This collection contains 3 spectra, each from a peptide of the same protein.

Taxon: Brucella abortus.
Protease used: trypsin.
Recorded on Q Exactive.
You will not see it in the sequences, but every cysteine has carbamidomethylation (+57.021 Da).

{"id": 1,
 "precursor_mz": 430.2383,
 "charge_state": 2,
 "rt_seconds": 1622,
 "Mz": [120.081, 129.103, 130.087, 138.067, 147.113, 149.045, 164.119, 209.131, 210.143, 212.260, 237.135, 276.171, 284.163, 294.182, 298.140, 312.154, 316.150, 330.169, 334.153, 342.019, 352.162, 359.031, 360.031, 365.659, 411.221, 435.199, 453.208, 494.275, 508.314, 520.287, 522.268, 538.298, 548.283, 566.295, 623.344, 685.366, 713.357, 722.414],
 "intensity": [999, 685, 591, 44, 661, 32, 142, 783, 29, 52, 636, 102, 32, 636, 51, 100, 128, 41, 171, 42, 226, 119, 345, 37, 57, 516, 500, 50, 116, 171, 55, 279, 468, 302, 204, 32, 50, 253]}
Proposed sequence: HVDTIFK (high)
Annotated peaks: [(147.113, "y1+"), (294.182, "y2+"), (508.314, "y4+"), (623.344, "y5+"), (722.414, "y6+"), (237.135, "b2+"), (352.162, "b3+"), (453.208, "b4+"), (566.295, "b5+"), (713.357, "b6+"), (129.103, "y1-H2O+"), (130.087, "y1-NH3+"), (276.171, "y2-H2O+"), (334.153, "b3-H2O+"), (435.199, "b4-H2O+"), (548.283, "b5-H2O+"), (538.298, "a5+"), (685.366, "a6+"), (298.140, "int(VDT-H2O)"), (312.154, "int(DTI-H2O)"), (316.150, "int(VDT)"), (330.169, "int(DTI)"), (120.081, "F immonium")]

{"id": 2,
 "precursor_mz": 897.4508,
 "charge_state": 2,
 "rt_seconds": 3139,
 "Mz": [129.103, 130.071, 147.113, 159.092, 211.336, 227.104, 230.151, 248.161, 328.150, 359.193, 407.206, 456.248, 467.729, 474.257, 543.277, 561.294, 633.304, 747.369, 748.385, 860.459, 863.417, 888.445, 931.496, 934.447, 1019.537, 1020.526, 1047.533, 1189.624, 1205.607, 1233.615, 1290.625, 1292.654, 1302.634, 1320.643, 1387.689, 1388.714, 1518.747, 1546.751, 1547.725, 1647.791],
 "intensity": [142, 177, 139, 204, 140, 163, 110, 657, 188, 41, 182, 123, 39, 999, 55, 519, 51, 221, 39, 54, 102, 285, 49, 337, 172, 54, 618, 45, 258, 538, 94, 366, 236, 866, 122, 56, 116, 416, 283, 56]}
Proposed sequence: YSRPEMVAIWSPETK (high)
Annotated peaks: [(147.113, "y1+"), (248.161, "y2+"), (474.257, "y4+"), (561.294, "y5+"), (747.369, "y6+"), (860.459, "y7+"), (931.496, "y8+"), (1290.625, "y11+"), (1387.689, "y12+"), (407.206, "b3+"), (633.304, "b5+"), (863.417, "b7+"), (934.447, "b8+"), (467.729, "b8++"), (1047.533, "b9+"), (1233.615, "b10+"), (1320.643, "b11+"), (1546.751, "b13+"), (1647.791, "b14+"), (129.103, "y1-H2O+"), (230.151, "y2-H2O+"), (359.193, "y3-H2O+"), (456.248, "y4-H2O+"), (543.277, "y5-H2O+"), (1302.634, "b11-H2O+"), (1019.537, "a9+"), (1292.654, "a11+"), (1518.747, "a13+"), (888.445, "parent-H2O++"), (227.104, "int(PE)"), (328.150, "int(PET)"), (159.092, "W immonium")]

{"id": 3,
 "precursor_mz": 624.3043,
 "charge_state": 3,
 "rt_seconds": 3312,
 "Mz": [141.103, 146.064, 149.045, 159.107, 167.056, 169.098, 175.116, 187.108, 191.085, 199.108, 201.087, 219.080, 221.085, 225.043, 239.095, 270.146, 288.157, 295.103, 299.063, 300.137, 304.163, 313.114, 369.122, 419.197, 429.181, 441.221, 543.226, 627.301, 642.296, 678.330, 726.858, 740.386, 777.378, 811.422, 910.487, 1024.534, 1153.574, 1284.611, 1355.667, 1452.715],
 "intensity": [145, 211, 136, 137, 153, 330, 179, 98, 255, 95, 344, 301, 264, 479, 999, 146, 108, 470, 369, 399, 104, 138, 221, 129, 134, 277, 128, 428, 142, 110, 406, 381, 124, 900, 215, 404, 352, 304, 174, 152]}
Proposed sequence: MSVTPAMENVALWHER (high)
Annotated peaks: [(304.163, "y2+"), (441.221, "y3+"), (627.301, "y4+"), (740.386, "y5+"), (811.422, "y6+"), (910.487, "y7+"), (1024.534, "y8+"), (1153.574, "y9+"), (1284.611, "y10+"), (1355.667, "y11+"), (678.330, "y11++"), (1452.715, "y12+"), (726.858, "y12++"), (777.378, "y13++"), (219.080, "b2+"), (419.197, "b4+"), (300.137, "b3-H2O+"), (191.085, "a2+"), (141.103, "int(PA-CO)"), (169.098, "int(PA)"), (187.108, "int(SV)"), (199.108, "int(TP)"), (270.146, "int(TPA)"), (288.157, "int(SVT)"), (429.181, "int(PAME)"), (543.226, "int(PAMEN)"), (642.296, "int(PAMENV)")]

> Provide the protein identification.
Adenylosuccinate lyase (purB, Q57DQ7).

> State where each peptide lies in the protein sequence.
YSRPEMVAIWSPETK (5-19), MSVTPAMENVALWHER (289-304), HVDTIFK (423-429).

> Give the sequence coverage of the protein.
The sequence coverage is 38 of 433 residues, equal to 9%.